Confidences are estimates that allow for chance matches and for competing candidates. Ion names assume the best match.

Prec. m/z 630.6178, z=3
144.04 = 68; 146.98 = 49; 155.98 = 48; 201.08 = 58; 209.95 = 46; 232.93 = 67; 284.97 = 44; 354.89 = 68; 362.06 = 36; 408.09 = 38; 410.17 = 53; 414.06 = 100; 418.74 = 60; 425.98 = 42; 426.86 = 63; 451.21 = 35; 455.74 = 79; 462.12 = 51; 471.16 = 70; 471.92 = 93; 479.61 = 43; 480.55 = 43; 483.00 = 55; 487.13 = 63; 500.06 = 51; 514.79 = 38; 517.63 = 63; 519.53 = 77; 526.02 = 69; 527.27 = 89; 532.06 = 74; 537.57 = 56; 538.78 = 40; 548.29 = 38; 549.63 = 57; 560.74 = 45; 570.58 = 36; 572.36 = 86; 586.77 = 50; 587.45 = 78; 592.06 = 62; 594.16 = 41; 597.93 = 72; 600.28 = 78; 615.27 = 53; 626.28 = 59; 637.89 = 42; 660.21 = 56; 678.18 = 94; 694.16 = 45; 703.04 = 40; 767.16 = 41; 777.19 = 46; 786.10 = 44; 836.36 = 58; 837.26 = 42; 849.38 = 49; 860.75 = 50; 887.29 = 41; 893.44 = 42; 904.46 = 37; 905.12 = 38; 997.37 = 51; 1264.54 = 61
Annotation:
144.04: a2
146.98: y1
354.89: y3
425.98: y4
527.27: y5
626.28: y6
678.18: y13++
836.36: y8
893.44: y9
997.37: b9
1264.54: b12
Matches:
1. NGM[Oxidation]ESDAEM[Oxidation]GPLVTAAHK: 0.99
Molecular formula: C76H124N22O30S2 | Precursor error: +1.1 ppm | Intensity explained: 19% | Bonds covered: 8 of 17 | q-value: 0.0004 | Observed mass: 1888.832 Da

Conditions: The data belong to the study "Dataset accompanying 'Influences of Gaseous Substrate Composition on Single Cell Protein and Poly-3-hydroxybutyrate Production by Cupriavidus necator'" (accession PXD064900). The origin of the sample is Cupriavidus necator H16. Conditions of this sample: strain: H16 (ATCC 17699); material: cell pellet; medium: defined minimal medium DSM 55 modified. Proteins were proteolysed with trypsin. Tandem mass spectra were obtained on Orbitrap Fusion Lumos. MS2 resolution: low (0.5 m/z tolerance).